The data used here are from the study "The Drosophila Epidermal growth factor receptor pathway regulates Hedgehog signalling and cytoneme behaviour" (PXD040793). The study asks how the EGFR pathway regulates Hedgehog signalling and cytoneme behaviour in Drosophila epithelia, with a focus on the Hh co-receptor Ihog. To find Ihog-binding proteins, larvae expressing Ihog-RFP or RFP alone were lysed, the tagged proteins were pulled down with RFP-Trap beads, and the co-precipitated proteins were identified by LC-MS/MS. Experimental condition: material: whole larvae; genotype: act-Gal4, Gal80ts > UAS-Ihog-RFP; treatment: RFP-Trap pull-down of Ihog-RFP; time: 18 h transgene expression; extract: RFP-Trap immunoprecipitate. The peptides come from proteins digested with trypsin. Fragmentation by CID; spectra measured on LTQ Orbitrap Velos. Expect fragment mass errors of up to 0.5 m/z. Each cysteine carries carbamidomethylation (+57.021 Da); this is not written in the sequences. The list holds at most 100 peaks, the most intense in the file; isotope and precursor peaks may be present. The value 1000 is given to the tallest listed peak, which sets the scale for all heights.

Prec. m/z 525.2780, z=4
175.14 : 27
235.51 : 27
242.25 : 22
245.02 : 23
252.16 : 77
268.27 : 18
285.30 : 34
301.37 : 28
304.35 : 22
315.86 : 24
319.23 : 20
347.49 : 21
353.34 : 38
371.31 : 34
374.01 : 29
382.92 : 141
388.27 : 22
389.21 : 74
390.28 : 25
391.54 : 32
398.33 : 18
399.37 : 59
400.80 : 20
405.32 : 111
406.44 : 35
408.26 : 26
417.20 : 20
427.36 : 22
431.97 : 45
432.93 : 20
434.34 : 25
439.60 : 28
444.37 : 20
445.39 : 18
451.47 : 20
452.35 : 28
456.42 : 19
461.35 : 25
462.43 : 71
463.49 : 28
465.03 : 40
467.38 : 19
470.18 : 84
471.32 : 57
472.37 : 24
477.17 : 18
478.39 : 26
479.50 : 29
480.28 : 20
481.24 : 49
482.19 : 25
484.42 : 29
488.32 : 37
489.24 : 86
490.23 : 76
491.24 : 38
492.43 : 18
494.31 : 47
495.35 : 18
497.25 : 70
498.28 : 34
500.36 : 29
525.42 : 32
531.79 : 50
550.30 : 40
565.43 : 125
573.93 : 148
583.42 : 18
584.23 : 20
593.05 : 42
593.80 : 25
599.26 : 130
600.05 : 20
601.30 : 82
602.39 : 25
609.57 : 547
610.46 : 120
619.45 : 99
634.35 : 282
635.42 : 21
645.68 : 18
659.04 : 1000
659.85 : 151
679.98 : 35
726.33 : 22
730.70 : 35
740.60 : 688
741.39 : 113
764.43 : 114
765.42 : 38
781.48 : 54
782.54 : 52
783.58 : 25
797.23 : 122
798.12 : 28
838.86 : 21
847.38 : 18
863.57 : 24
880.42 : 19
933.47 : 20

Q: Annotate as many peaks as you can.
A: 175.14 [y1] | 405.32 [y3] | 619.45 [y5] | 573.93 [b9^2+] | 609.57 [b10^2+] | 659.04 [b11^2+] | 740.60 [b12^2+] | 797.23 [b13^2+] | 489.24 [y4-NH3] | 601.30 [y5-H2O] | 764.43 [y6-H2O] | 382.92 [b9^3+ or y6-H2O^2+] | 406.44 [y3 13C]

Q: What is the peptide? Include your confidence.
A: FHLSRPFNFAVYLTTER, probability 99%

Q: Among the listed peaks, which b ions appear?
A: b9, b10, b11, b12 and b13.